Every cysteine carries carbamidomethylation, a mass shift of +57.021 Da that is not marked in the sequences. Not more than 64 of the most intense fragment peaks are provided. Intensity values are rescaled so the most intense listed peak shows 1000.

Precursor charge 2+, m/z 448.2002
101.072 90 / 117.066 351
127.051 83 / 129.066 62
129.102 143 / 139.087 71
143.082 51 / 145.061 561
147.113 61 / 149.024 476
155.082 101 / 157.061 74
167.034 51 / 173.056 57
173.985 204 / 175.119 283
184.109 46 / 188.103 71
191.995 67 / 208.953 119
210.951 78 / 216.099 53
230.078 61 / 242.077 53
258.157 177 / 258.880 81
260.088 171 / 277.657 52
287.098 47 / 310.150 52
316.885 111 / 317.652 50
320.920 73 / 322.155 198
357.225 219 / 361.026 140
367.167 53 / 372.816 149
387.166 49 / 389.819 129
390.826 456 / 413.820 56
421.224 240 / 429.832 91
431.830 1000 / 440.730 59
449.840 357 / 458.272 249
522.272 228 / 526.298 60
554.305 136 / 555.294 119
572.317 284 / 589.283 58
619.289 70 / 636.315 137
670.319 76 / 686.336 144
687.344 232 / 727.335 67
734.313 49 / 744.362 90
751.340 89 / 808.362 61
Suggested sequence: SGDNTVM[+15.9949]R 0.99
Elemental formula: C33H58N12O15S
Precursor error: -0.8 ppm
Matched intensity: 42%
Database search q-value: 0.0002
Measured neutral mass: 894.386 Da
Order not shown by the fragments: none
Peak labels: a2 at 117.066, b2-18 at 127.051, b2 at 145.061, y1 at 175.119, b3-18 at 242.077, y2-64 at 258.157, b3 at 260.088, internal-GDN at 287.098, y5-17^2+ at 310.150, y2 at 322.155, y3-64 at 357.225, y6-18^2+ at 367.167, y3 at 421.224, y4-64 at 458.272, y4 at 522.272, y5-64 at 572.317, y5-17 at 619.289, y5 at 636.315, y6-64 at 687.344, y6-17 at 734.313, y7-64 at 744.362, y6 at 751.340, y7 at 808.362

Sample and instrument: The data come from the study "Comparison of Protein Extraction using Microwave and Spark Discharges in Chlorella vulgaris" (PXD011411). Organism: Chlorella vulgaris. Recorded for this sample: material: whole cells; treatment: spark discharge; extract: pellet; time: directly processed. The peptides come from proteins digested with trypsin. Mass spectrometer Q Exactive, fragmentation HCD.